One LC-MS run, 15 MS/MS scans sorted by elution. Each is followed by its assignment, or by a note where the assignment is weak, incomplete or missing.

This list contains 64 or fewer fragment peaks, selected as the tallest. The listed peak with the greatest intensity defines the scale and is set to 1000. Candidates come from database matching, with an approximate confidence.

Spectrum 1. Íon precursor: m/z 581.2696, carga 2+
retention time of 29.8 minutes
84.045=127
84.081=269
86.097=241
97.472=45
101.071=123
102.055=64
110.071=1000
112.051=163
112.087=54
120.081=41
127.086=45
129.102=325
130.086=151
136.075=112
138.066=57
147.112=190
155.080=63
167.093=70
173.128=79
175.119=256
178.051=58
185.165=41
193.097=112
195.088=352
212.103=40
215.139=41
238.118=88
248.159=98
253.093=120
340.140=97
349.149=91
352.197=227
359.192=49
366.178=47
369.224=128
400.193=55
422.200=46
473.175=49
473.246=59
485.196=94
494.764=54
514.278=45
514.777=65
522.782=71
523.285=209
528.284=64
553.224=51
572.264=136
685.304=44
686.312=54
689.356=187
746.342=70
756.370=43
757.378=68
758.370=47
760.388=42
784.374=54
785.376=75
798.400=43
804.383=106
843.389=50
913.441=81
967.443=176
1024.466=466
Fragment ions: y1 +R 175.119; y6 689.356; y7 +D 804.383; y8 +Y 967.443; y9 +G 1024.466; b2 +HG 195.088; b4 +YD 473.175; b3-H2O 340.140; a2 167.093; parent-H2O++ 572.264; imm(E-H2O) 84.045; imm(Q) 101.071; imm(E) 102.055; imm(H) 110.071; imm(R-NH3) 112.087; imm(Y) 136.075
Possible sequences:
#1 HGYDTQVGER (firm, 99%)
Matched intensity: 44%; Cleavages seen: 5 of 9; Taxon: Mus musculus; Observed mass: 1160.525 Da

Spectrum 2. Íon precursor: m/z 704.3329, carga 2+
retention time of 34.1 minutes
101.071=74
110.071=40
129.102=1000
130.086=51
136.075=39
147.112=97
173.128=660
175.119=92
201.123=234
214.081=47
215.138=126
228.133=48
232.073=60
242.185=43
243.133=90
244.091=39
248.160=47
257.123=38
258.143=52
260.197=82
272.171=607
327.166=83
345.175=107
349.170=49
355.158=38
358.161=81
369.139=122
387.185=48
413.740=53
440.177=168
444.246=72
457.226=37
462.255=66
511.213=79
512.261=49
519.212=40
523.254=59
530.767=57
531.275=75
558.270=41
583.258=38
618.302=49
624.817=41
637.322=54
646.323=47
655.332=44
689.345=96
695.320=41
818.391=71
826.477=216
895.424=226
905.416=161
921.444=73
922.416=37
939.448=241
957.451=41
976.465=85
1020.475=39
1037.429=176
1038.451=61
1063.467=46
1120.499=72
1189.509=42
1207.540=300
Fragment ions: y1 +K 147.112; y5 618.302; y6 +A 689.345; y7 +E 818.391; y8 +S 905.416; y9 +A 976.465; y11 +GS 1120.499; y12 +S 1207.540; b2 +TV 201.123; b4 +SG 345.175; y1-H2O 129.102; y1-NH3 130.086; y2-H2O 258.143; y3-H2O 387.185; b4-H2O 327.166; a2 173.128; parent-H2O++ 695.320; internal-VEE 358.161
Possible sequences:
#1 TVSGSASEANVEEK (firm, 99%)
Matched intensity: 46%; Cleavages seen: 9 of 13; Taxon: Mus musculus; Observed mass: 1406.651 Da

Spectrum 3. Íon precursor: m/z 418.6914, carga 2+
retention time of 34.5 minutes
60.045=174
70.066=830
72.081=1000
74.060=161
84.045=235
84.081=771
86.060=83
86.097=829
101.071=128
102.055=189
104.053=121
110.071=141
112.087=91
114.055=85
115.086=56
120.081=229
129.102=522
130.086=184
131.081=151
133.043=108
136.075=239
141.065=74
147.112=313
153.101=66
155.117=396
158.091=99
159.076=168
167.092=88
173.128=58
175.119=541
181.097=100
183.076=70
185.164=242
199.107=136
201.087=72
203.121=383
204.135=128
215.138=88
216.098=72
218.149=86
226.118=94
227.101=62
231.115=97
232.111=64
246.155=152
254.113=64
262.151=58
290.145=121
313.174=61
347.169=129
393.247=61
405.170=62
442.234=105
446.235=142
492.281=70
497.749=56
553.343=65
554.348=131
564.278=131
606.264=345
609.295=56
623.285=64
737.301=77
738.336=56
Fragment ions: y1 +R 175.119; y2 +D 290.145; y3 +G 347.169; y4 +V 446.235; y5 +C[Carbamidomethyl] 606.264; y6 +M 737.301; b2 +VM 231.115; y1-NH3 158.091; a2 203.121; imm(V) 72.081; imm(M) 104.053; imm(R-NH3) 112.087; imm(C(cam)) 133.043
Possible sequences:
#1 VMC[Carbamidomethyl]VGDR (firm, 99%)
Matched intensity: 28%; Cleavages seen: 6 of 6; Taxon: Mus musculus; Observed mass: 835.368 Da

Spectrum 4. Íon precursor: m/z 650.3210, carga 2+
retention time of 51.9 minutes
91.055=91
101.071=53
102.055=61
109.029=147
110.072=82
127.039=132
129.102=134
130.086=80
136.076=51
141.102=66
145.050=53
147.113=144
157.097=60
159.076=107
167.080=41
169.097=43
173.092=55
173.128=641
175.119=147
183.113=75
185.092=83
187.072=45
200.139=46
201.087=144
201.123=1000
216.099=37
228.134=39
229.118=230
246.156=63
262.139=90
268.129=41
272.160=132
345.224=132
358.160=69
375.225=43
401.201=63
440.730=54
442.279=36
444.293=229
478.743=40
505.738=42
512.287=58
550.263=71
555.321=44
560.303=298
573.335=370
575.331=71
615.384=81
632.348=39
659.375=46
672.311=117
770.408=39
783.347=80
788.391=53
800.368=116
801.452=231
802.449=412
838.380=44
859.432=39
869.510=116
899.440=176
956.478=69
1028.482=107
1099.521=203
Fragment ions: y1 +K 147.113; y2 +D 262.139; y3 +L 375.225; y4 +H 512.287; y5 +C[Carbamidomethyl] 672.311; y6 +Q 800.368; y7 +V 899.440; y8 +E 1028.482; y9 +A 1099.521; y9++ 550.263; b2 +SL 201.123; b3 +A 272.160; b4 +E 401.201; y1-H2O 129.102; y1-NH3 130.086; y6-NH3 783.347; y8-H2O++ 505.738; b2-H2O 183.113; a2 173.128; internal-AE-CO 173.092; internal-VQ-CO 200.139; internal-AE 201.087; internal-VQ 228.134; internal-EV 229.118; imm(Q) 101.071; imm(E) 102.055; imm(H) 110.072
Possible sequences:
#1 SLAEVQC[Carbamidomethyl]HLDK (firm, 99%)
Matched intensity: 52%; Cleavages seen: 9 of 10; Taxon: Mus musculus; Observed mass: 1298.627 Da

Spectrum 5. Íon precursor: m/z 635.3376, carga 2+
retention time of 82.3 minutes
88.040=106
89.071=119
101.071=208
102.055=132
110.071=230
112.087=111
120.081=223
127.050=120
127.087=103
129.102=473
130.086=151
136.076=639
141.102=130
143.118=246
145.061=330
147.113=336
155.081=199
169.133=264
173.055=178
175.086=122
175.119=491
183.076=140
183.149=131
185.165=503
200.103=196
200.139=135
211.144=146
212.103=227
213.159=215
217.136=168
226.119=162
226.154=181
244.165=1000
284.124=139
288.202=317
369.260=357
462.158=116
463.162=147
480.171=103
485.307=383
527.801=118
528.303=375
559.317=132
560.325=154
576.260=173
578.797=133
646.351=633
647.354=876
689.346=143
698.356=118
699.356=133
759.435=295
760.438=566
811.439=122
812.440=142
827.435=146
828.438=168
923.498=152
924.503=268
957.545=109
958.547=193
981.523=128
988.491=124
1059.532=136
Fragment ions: y1 +K 147.113; y5 576.260; y6 +L 689.346; y9 +N[Deamidated]AL 988.491; y10 +A 1059.532; y11++ +P 578.797; b2 +LP 211.144; y1-H2O 129.102; y1-NH3 130.086; a2 183.149; imm(E) 102.055
Possible sequences:
#1 LPAN[Deamidated]ALLGEENK (good, 85%)
Matched intensity: 14%; Cleavages seen: 6 of 11; Taxon: Mus musculus; Observed mass: 1268.661 Da

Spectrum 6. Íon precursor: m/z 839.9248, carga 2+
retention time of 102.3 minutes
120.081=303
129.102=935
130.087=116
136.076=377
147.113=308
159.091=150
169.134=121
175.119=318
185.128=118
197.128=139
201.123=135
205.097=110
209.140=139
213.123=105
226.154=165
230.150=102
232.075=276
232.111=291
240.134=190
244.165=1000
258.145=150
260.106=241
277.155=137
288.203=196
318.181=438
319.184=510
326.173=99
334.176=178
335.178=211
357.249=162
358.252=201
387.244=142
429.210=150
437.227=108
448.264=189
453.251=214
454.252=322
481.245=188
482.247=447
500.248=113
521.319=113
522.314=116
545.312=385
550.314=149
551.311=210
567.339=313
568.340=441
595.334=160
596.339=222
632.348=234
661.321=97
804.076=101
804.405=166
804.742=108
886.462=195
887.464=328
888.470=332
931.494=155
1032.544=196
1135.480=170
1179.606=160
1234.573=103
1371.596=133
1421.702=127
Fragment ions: y1 +K 147.113; y4 +GMI 448.264; y5 +P 545.312; y6 +S 632.348; y9 +GEI 931.494; y10 +T 1032.544; y11 +F 1179.606; y14 +NGA 1421.702; b2 +[Carbamidomethyl]-VT 258.145; b4 +NG 429.210; b5 +A 500.248; y1-NH3 130.087; b2-H2O 240.134; a1 129.102; a2 230.150; imm(F) 120.081
Possible sequences:
#1 [Carbamidomethyl]-VTNGAFTGEISPGMIK (fair, 70%)
Observed mass: 1677.835 Da

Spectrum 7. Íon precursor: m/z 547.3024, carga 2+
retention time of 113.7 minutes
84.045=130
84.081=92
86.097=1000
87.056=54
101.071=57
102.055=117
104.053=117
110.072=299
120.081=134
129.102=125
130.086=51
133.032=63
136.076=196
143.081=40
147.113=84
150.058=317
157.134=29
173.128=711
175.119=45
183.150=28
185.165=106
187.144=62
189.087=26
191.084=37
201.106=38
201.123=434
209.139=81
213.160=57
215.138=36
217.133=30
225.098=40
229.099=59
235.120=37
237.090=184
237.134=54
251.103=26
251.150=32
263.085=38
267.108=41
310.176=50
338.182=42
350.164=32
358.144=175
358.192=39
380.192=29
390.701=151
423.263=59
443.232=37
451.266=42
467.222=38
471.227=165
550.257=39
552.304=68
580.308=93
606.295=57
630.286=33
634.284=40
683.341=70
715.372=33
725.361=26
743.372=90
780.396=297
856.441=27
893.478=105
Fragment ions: y1 +K 147.113; y2 +Y 310.176; y3 +L 423.263; y4 +E 552.304; y5 +M 683.341; y6 +P 780.396; y6++ 390.701; y7 +L 893.478; b2 +SI 201.123; y1-H2O 129.102; y1-NH3 130.086; a2 173.128; internal-PM-CO 201.106; internal-PM 229.099; internal-PME 358.144; internal-LPME 471.227; imm(E-H2O) 84.045; imm(K-NH3) 84.081; imm(L/I) 86.097; imm(E) 102.055; imm(M) 104.053; imm(Y) 136.076
Possible sequences:
#1 SILPMELYK (firm, 99%)
Matched intensity: 62%; Cleavages seen: 7 of 8; Taxon: Mus musculus; Observed mass: 1092.590 Da

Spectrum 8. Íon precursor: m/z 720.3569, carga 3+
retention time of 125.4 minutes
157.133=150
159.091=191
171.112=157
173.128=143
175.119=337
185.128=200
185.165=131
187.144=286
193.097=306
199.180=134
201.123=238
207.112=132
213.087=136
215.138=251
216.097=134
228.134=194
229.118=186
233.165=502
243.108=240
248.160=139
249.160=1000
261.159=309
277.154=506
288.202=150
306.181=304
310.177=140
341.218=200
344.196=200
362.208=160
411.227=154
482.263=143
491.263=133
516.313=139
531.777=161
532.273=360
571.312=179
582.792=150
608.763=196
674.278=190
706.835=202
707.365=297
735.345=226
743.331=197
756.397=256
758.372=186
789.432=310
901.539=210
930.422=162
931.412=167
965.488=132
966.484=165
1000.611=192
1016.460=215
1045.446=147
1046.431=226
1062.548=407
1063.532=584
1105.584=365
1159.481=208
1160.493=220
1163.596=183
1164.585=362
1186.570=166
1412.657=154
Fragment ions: y4 491.263; y8 1016.460; y10 +GL 1186.570; y12 +PE 1412.657; y12++ 706.835; y13++ +G 735.345; b2 +FL 261.159; b3 +T 362.208; b3-H2O 344.196; a2 233.165; imm(W) 159.091
Possible sequences:
#1 FLTINTGPEGLC[Carbamidomethyl]IHDGTWK (good, 90%)
Matched intensity: 16%; Cleavages seen: 7 of 18; Taxon: Mus musculus; Observed mass: 2158.049 Da

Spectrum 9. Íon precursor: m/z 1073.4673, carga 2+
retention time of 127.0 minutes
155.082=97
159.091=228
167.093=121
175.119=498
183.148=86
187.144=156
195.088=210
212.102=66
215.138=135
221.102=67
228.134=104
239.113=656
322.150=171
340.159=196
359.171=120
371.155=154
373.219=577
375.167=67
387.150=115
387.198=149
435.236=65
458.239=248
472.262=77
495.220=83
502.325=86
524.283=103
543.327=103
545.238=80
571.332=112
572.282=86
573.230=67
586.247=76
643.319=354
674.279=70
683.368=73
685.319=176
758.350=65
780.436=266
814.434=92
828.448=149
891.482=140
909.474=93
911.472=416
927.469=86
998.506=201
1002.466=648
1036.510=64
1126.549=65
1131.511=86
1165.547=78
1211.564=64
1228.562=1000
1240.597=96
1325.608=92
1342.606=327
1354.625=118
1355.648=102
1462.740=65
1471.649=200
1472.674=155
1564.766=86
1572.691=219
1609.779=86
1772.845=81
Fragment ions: y1 +R 175.119; y4 +SFY 572.282; y5 +A 643.319; y6 +N[Deamidated] 758.350; y8 +PF 1002.466; y9 +E 1131.511; y10 +P 1228.562; y11 +N 1342.606; y12 +E 1471.649; y13 +T 1572.691; b4 387.150; b5 +W 573.230; b6 +T 674.279; a5 545.238; internal-PEPFN[Deamidated] 586.247; imm(W) 159.091
Possible sequences:
#1 AAEDWTENPEPFN[Deamidated]ASFYR as its M+1 isotope (fair, 65%)
Observed mass: 2144.920 Da (M+1 peak)

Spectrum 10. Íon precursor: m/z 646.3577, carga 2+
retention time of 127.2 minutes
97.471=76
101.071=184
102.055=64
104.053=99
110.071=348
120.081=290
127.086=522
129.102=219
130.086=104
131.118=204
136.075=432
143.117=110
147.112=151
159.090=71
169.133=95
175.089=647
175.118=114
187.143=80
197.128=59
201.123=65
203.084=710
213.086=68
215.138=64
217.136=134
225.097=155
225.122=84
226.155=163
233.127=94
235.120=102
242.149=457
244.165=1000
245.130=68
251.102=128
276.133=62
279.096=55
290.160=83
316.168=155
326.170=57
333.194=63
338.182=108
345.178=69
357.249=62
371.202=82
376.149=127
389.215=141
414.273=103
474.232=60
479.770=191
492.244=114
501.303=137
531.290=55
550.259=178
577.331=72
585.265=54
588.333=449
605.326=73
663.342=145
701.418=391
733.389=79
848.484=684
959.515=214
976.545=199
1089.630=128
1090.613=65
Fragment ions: y1 +K 147.112; y2 +P 244.165; y3 +L 357.249; y4 +G 414.273; y5 +S 501.303; y6 +S 588.333; y7 +I 701.418; y8 +F 848.484; y9 +Q 976.545; y10 +L 1089.630; b2 +AM 203.084; b3 +L 316.168; y1-H2O 129.102; y1-NH3 130.086; y2-H2O 226.155; y9-NH3 959.515; y9-H2O++ 479.770; a2 175.089; internal-IS 201.123; internal-ML-CO 217.136; internal-LQ 242.149; internal-ML 245.130; internal-QF 276.133; internal-ISSG 345.178; internal-LQF 389.215; imm(Q) 101.071; imm(M) 104.053; imm(F) 120.081
Possible sequences:
#1 AMLQFISSGLPK (firm, 99%)
Matched intensity: 63%; Cleavages seen: 10 of 11; Taxon: Mus musculus; Observed mass: 1290.701 Da

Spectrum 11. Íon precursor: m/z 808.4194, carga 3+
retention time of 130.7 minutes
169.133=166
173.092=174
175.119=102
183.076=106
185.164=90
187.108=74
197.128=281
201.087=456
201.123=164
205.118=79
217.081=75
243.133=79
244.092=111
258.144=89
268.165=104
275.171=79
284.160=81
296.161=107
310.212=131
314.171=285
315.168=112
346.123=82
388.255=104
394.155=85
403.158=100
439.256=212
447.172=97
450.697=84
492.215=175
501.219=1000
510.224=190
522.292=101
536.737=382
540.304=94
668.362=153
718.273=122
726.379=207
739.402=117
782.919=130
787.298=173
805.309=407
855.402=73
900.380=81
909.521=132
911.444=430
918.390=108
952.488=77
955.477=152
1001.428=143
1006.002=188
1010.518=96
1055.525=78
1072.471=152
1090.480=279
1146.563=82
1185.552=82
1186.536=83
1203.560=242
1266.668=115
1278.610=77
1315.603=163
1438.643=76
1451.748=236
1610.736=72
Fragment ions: y2 +QK 275.171; y3 +L 388.255; y7 909.521; y10 +DLE 1266.668; y12 +GQ 1451.748; y12++ 726.379; y13++ +L 782.919; y16++ +SEE 955.477; y17++ +T 1006.002; b2 +EA 201.087; b3 +I 314.171; y2-NH3 258.144; b2-H2O 183.076; b3-H2O 296.161; a2 173.092; internal-SEE 346.123; internal-TSEE 447.172
Possible sequences:
#1 EAIVTSEELGQDLEH[Carbamidomethyl]VEVLQK (fair, 65%)
#2 EAIVTSEELGQDLEHVE[Carbamidomethyl]VLQK (speculative, 5%)
Positional isomers that this scan does not fully resolve.
Observed mass: 2422.236 Da

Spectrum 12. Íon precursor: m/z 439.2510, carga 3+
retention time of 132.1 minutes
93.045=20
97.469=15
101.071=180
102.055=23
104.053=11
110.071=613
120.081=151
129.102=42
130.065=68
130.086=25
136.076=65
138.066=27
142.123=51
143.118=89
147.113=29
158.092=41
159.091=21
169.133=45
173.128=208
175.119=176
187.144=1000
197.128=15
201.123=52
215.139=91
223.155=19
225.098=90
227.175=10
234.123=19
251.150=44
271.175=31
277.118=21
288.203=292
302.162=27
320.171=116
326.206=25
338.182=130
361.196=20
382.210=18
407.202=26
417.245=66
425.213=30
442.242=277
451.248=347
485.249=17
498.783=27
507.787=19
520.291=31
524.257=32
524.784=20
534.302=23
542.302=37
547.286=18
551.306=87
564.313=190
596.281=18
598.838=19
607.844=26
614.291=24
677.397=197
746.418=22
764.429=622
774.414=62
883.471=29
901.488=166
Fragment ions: y1 +R 175.119; y2 +L 288.203; y3 +E 417.245; y4 +F 564.313; y5 +L 677.397; y6 +S 764.429; y7 +H 901.488; y7++ 451.248; y8++ +L 507.787; y9++ +S 551.306; y10++ +L 607.844; b2 +TL 215.139; y1-NH3 158.092; y2-NH3 271.175; y4-NH3 547.286; y6-H2O 746.418; y7-H2O 883.471; y7-H2O++ 442.242; y8-H2O++ 498.783; y9-H2O++ 542.302; y10-H2O++ 598.838; b2-H2O 197.128; b5-H2O 534.302; a2 187.144; internal-LS-CO 173.128; internal-LS 201.123; internal-LH-CO 223.155; internal-HS 225.098; internal-LH 251.150; internal-FE 277.118; internal-SLH-H2O 320.171; internal-SLH 338.182; internal-SLHS 425.213; internal-HSLF 485.249; imm(E) 102.055; imm(H) 110.071; imm(F) 120.081
Possible sequences:
#1 TLSLHSLFELR (firm, 99%)
Matched intensity: 84%; Cleavages seen: 10 of 10; Observed mass: 1314.731 Da

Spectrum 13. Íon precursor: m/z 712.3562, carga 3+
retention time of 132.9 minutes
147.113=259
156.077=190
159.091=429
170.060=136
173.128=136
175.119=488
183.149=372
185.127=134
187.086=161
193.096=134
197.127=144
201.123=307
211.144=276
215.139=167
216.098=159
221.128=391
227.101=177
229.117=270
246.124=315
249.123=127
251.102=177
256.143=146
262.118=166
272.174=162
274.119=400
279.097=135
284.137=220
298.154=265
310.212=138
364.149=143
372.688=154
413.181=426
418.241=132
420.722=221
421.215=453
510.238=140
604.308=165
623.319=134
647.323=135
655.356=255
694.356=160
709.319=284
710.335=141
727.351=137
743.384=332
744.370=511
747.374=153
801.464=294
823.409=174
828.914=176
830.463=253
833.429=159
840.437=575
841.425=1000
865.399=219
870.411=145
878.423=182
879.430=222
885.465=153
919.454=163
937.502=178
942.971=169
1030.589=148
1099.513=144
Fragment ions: y1 +K 147.113; y5 647.323; y6 +P 744.370; y6++ 372.688; y7 +P 841.425; y7++ 421.215; y9 +EE 1099.513; b5 727.351; b7 +PL 937.502; b2-NH3 298.154; b5-NH3 710.335; b14-H2O++ 828.914; internal-PLV 310.212; internal-PWE 413.181; internal-PWEP 510.238; internal-PWEPL 623.319; imm(W) 159.091
Possible sequences:
#1 WKPWEPLVEEPPAN[Deamidated]QWK (fair, 65%)
#2 WKPWEPLVEEPPANQ[Deamidated]WK (speculative, 20%)
Positional isomers that this scan does not fully resolve.
Taxon: Mus musculus; Observed mass: 2134.047 Da

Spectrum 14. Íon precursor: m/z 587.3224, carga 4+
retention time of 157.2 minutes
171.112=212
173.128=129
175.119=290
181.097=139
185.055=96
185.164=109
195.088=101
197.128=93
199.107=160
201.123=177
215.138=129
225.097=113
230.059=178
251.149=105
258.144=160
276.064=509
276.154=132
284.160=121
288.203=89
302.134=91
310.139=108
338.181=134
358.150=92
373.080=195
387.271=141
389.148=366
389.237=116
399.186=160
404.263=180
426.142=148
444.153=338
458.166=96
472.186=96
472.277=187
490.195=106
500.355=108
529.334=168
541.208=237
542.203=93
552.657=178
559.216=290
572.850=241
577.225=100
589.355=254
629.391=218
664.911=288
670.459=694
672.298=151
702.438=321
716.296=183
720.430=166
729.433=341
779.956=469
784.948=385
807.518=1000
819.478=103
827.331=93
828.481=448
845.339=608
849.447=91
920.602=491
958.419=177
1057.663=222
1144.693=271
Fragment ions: y1 +R 175.119; y2 +L 288.203; y3 +V 387.271; y4 +I 500.355; y6 +GL 670.459; y7 +H 807.518; y7++ 404.263; y8 +L 920.602; y9 +H 1057.663; y9++ 529.334; y10 +S 1144.693; y10++ 572.850; y11++ +L 629.391; y12++ +A 664.911; y13++ +E 729.433; y14++ +T 779.956; y15++ +P 828.481; y15+++ 552.657; b2 +C[Carbamidomethyl]N[Deamidated] 276.064; b3 +L 389.148; b4 +T 490.195; b5 +S 577.225; y13-H2O++ 720.430; y15-H2O++ 819.478; b4-H2O 472.186; b5-H2O 559.216; b6-H2O 672.298; internal-GL 171.112; internal-SI-CO 173.128; internal-PT-H2O 181.097; internal-HG 195.088; internal-LT-H2O 197.128; internal-PT 199.107; internal-SI 201.123; internal-LT 215.138; internal-SH 225.097; internal-HL 251.149; internal-TEA 302.134; internal-LSH 338.181; internal-PTEA 399.186
Possible sequences:
#1 C[Carbamidomethyl]N[Deamidated]LTSIPTEALSHLHGLIVLR as its M+1 isotope (good, 90%)
Matched intensity: 68%; Cleavages seen: 18 of 20; Taxon: Mus musculus; Observed mass: 2345.260 Da (M+1 peak)

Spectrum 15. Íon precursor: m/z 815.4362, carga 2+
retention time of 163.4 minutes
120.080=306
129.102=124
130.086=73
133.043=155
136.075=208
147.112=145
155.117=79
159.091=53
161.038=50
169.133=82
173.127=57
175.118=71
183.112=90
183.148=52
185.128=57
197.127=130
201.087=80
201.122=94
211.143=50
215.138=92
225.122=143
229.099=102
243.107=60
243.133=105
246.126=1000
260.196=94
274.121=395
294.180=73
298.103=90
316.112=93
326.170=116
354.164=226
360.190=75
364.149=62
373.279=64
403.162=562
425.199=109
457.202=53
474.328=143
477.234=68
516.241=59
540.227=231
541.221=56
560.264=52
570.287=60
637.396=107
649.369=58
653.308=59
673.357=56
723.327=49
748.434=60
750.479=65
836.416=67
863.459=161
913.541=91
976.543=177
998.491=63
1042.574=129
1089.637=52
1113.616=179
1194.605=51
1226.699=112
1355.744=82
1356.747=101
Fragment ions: y1 +K 147.112; y2 +I 260.196; y3 +I 373.279; y4 +T 474.328; y5 +Y 637.396; y6 +L 750.479; y7 +Y 913.541; y8 +E 1042.574; y9 +A 1113.616; y10 +L 1226.699; y11 +E 1355.744; b2 +C[Carbamidomethyl]L 274.121; b3 +E 403.162; b4 +L 516.241; y1-H2O 129.102; y1-NH3 130.086; a1 133.043; a2 246.126; internal-LA 185.128; internal-TI-H2O 197.127; internal-AE 201.087; internal-TI 215.138; internal-LE-H2O 225.122; internal-LE 243.133; internal-AEY 364.149; internal-LAEY 477.234; imm(Y) 136.075; y11 13C 1356.747
Possible sequences:
#1 C[Carbamidomethyl]LELAEYLYTIIK as its M+1 isotope (firm, 99%)
Matched intensity: 59%; Cleavages seen: 11 of 12; Taxon: Mus musculus; Observed mass: 1628.858 Da (M+1 peak)

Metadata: The sample is from Mus musculus. The sample: genotype: wild type. Cleaved with trypsin. Acquisition: HCD on Q Exactive Plus.